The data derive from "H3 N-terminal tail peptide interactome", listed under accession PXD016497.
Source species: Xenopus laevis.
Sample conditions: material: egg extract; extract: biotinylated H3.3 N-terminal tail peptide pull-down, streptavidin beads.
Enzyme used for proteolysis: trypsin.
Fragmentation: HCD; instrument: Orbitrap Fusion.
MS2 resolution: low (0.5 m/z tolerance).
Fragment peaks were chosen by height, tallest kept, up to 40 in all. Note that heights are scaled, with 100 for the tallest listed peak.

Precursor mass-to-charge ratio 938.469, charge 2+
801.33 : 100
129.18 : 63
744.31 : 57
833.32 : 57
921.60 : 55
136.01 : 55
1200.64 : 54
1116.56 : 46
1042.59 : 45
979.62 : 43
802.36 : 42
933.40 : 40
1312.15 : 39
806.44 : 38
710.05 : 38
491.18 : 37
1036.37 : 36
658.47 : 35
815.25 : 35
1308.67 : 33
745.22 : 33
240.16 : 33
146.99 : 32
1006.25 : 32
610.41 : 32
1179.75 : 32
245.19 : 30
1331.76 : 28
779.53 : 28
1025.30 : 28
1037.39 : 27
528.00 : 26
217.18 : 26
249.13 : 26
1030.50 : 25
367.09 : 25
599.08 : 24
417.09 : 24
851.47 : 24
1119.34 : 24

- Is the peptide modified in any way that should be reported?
  Nope.

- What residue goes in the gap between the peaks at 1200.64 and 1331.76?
  The separation is 131.12, consistent with methionine (M) at residue mass 131.04.

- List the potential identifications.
  LMATQMSAAGIGPGVEQSK 99%

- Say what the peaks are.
  146.99,y1
217.18,a2 or y2-NH3
245.19,b2
417.09,b4
491.18,y4
744.31,y7
745.22,y7+i
801.33,y8
802.36,y8+i
1042.59,y11
1200.64,y13
1331.76,y14

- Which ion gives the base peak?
  Peak m/z 801.33 -> y8: the last 8 residues (GPGVEQSK), charge 1+.

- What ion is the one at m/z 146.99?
  m/z 146.99, ion y1, the last residue (K), charge 1+.

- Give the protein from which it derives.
  Symplekin (sympk, Q7ZYV9), residues 440 to 458.

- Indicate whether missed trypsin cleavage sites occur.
  Zero missed sites.